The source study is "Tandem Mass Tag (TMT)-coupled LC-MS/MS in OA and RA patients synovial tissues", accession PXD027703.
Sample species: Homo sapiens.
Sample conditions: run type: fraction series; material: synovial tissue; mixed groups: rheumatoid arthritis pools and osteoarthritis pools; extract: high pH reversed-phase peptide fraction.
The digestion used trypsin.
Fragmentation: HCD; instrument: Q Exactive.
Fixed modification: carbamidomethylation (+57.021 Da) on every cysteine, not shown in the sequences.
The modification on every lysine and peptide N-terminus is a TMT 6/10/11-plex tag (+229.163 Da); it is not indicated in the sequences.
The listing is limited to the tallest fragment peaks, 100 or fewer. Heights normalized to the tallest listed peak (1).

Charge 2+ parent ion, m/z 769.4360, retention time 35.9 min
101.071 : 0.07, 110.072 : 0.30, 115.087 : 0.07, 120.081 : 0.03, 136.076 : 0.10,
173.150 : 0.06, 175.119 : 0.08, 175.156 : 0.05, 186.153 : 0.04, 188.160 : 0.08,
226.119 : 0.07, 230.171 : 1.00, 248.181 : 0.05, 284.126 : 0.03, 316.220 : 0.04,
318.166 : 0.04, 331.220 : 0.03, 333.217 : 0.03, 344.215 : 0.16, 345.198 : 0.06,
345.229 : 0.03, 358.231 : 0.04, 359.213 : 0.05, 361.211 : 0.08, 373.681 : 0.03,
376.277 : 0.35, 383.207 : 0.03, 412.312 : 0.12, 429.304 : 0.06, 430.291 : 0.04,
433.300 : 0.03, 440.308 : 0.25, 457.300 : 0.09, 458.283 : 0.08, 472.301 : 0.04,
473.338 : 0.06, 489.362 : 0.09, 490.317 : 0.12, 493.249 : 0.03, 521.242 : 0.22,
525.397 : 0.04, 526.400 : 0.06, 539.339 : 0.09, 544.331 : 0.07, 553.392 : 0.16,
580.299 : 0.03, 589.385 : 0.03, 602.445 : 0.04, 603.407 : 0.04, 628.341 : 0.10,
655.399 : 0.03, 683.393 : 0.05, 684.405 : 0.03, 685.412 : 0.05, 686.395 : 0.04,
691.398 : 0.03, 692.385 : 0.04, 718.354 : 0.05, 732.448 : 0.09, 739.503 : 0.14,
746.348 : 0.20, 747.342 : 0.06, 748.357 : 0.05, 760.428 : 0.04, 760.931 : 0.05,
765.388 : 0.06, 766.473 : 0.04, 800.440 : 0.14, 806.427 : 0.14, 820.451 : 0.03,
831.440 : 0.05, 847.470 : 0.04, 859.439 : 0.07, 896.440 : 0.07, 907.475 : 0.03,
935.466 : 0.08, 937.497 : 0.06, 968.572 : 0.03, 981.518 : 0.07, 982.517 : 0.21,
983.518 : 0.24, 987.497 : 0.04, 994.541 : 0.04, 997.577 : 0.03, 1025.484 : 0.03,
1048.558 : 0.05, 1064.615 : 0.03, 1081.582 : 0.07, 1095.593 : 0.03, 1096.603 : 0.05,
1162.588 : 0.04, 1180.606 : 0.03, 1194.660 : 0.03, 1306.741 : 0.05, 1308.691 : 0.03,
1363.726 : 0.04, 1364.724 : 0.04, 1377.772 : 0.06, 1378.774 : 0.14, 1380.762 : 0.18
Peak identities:
  376.28 y1
  490.32 y2
  603.41 y3
  732.45 y4
  847.47 y5
  994.54 y6
  1081.58 y7
  1194.66 y8
  344.22 b1
  457.30 b2
  544.33 b3
  691.40 b4
  806.43 b5
  935.47 b6
  1048.56 b7
  1162.59 b8
  316.22 a1
  429.30 a2
  907.48 a6
  760.43 p-H2O^2
  760.93 p-NH3^2
  120.08 immonium F
  230.17 cleaved tag
Top candidate: NLSFDEINK
Posterior probability: 0.99
Modifications: only the fixed ones; Theoretical neutral mass: 1536.8554 Da; Error: +1.4 ppm; Explained intensity: 33%; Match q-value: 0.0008; Protein: Alcohol dehydrogenase class-3 (ADH5, P11766); Protein positions: 349-357; Species: Homo sapiens; Termini: one end was not made by the enzyme; Order not fixed by the main ion series: none